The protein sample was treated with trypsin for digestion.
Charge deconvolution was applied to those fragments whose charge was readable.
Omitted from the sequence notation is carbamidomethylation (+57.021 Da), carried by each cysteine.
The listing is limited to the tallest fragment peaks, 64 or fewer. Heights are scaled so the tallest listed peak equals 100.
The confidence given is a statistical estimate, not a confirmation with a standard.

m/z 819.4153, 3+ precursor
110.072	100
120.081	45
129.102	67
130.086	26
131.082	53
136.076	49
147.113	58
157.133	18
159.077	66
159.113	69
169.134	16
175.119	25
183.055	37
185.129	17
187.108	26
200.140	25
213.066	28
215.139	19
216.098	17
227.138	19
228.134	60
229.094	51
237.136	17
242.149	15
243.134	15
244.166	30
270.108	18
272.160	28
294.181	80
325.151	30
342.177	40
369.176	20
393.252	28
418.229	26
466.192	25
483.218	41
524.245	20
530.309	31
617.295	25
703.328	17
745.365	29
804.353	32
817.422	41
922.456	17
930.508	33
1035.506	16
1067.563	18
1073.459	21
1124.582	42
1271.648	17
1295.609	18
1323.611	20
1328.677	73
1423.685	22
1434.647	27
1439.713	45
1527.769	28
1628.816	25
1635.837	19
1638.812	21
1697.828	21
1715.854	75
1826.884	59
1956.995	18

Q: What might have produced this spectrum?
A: SALNNLQSTAQGFGHISAEHVFK [confident, 99%]

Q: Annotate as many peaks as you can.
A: 110.072 is imm(H); 120.081 is imm(F); 129.102 is y1-H2O; 130.086 is y1-NH3; 131.082 is a2; 147.113 is y1; 157.133 is int. AL-CO; 159.077 is b2; 185.129 is int. AL; 200.140 is int. LN-CO; 216.098 is int. QS; 228.134 is int. LN; 229.094 is int. NN; 237.136 is int. HV; 242.149 is int. LQ; 244.166 is a3; 272.160 is b3; 294.181 is y2; 342.177 is int. LNN; 369.176 is b4-NH3; 393.252 is y3; 483.218 is b5-NH3; 530.309 is y4; 817.422 is y7; 922.456 is y17²⁺; 930.508 is y8; 1067.563 is y9; 1124.582 is y10; 1271.648 is y11; 1328.677 is y12; 1439.713 is y13-NH3; 1527.769 is y14; 1628.816 is y15; 1697.828 is y16-H2O; 1715.854 is y16; 1826.884 is y17-NH3; 1956.995 is y18

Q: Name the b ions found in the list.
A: b2 and b3.

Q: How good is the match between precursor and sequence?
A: Calculation gives m/z 819.4154, hence an error of -0.1 ppm.

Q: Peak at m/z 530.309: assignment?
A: The peak at m/z 530.309 is y4: the last 4 residues (HVFK), charge 1+.